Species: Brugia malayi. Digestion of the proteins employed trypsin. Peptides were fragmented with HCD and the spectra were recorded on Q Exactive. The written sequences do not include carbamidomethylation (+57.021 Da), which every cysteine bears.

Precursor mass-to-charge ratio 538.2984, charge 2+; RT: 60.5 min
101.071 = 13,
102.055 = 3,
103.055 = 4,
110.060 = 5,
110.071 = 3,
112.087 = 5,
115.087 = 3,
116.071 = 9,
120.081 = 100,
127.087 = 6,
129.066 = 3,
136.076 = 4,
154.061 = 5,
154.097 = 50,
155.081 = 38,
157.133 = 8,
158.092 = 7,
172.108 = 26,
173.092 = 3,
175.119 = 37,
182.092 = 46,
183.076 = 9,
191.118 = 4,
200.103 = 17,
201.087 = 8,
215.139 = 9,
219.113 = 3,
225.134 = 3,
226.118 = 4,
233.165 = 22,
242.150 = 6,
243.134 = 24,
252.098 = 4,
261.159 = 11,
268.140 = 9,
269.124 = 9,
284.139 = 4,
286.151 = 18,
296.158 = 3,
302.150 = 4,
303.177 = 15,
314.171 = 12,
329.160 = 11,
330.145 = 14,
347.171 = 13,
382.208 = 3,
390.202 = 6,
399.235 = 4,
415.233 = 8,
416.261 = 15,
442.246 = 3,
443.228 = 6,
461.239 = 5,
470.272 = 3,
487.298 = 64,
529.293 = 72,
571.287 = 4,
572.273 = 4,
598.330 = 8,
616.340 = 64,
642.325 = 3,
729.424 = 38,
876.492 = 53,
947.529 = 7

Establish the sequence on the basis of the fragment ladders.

The precursor appears at m/z 538.2984 with charge 2+; its neutral mass is 1074.582 Da.

y ladder from the C-terminus, baseline water + proton = 19.018:
y1 175.119: +156.101 = R
y2 303.177: +128.058 = Q
y3 416.261: +113.084 = L/I
y4 487.298: +71.037 = A
y5 616.340: +129.042 = E
y6 729.424: +113.084 = L/I
y7 876.492: +147.068 = F
y8 947.529: +71.037 = A
Interval from the last y ion to the full peptide (MH+): 128.06 = Q

Start at 1.007 (a proton) and follow the b series from the N-terminus:
b2 200.103: +199.096 = maybe A + Q; order not shown
b3 347.171: +147.068 = F

The peptide that matches is QAFLEAIQR, with a calculated mass of 1074.582 Da. The masses do not tell L from I, so that choice is not read from the ladders.

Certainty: 0.99
Fragment annotation: a1 at 101.071; imm E at 102.055; imm R-NH3 at 112.087; imm F at 120.081; y1-NH3 at 158.092; a2 at 172.108; int EA-CO at 173.092; y1 at 175.119; b2-H2O at 182.092; b2-NH3 at 183.076; int AF-CO at 191.118; b2 at 200.103; int EA at 201.087; int LE-CO at 215.139; int AF at 219.113; int FL-CO at 233.165; int IQ at 242.150; int LE at 243.134; int FL at 261.159; y2-NH3 at 286.151; int LEA-H2O at 296.158; y2 at 303.177; int LEA at 314.171; b3-H2O at 329.160; b3-NH3 at 330.145; b3 at 347.171; int FLE at 390.202; y3-NH3 at 399.235; y3 at 416.261; b4-H2O at 442.246; b4-NH3 at 443.228; int AFLE at 461.239; y4-NH3 at 470.272; y4 at 487.298; precursor-H2O++ at 529.293; b5-H2O at 571.287; b5-NH3 at 572.273; y5-H2O at 598.330; y5 at 616.340; b6-H2O at 642.325; y6 at 729.424; y7 at 876.492; y8 at 947.529